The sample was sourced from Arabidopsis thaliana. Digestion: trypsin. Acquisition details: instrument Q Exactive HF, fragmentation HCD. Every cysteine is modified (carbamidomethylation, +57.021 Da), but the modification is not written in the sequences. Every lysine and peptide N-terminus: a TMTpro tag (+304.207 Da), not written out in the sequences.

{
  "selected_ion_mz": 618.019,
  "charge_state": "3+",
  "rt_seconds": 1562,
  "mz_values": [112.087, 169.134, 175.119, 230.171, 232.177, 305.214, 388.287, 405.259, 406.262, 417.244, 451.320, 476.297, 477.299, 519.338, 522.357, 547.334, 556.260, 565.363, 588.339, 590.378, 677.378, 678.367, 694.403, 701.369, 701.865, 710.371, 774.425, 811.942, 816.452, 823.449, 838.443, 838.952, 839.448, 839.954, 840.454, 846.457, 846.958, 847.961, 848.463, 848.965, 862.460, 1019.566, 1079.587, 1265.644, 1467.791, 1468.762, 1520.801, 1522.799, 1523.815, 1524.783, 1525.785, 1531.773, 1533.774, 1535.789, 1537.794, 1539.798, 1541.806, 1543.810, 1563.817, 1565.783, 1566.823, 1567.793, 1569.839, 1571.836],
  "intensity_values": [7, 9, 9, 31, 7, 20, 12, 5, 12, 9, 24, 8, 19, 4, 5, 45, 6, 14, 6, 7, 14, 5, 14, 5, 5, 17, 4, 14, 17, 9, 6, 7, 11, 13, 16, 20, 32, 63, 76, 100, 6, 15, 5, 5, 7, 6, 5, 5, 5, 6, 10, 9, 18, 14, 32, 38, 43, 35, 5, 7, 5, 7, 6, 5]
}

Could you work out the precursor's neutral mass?
The neutral mass is 1851.035 Da, from (m/z − 1.00728) × 3.

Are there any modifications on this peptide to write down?
The answer is no.

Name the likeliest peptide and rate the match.
TAAERPVEENK
Confidence: very strong, 99%
Next best: none

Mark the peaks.
imm R-NH3: 112.087
tag ion: 305.214
b1+: 406.262
b5++: 417.244
y1+: 451.320
b2+: 477.299
y2+: 565.363
y7++: 588.339
b4+: 677.378
y3+: 694.403
b10++: 701.369
b10++ isotope: 701.865
b5-NH3+: 816.452
y4+: 823.449
y6+: 1019.566

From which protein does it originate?
Histone H2B.1 (At1g07790, Q9LQQ4), residues 14 to 24.

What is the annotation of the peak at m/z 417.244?
The peak at m/z 417.244 belongs to b5++, i.e. the first 5 residues (TAAER), charge 2+.

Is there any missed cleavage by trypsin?
There are none.

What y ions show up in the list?
y1, y2, y3, y4, y6 and y7.